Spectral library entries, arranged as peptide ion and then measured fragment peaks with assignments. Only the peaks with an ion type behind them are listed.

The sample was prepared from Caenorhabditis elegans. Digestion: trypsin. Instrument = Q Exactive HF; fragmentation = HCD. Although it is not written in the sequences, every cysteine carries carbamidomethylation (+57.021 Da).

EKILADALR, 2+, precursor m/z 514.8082
240.134;1.000 (b2-H2O)
658.390;0.789 (y6)
771.472;0.714 (y7)
545.304;0.470 (y5)
371.229;0.381 (b3)
86.097;0.372 (immonium L/I)
353.217;0.349 (b3-H2O)
359.241;0.298 (y3)
84.081;0.139 (immonium K-NH3)
175.120;0.122 (y1)
474.269;0.086 (y4)
258.145;0.071 (b2)
Certainty: 99%

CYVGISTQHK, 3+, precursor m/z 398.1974
86.096;1.000 (immonium L/I)
129.102;0.367 (y1-H2O)
133.043;0.336 (a1)
84.081;0.291 (immonium K-NH3)
600.310;0.286 (y5)
136.076;0.272 (immonium Y)
147.112;0.265 (y1)
110.071;0.261 (immonium H)
296.106;0.240 (a2)
480.188;0.228 (b4)
770.416;0.222 (y7)
513.279;0.122 (y4)
266.162;0.089 (y2-H2O)
258.145;0.083 (GIS internal)
284.170;0.075 (y2)
324.101;0.075 (b2)
Certainty: 99%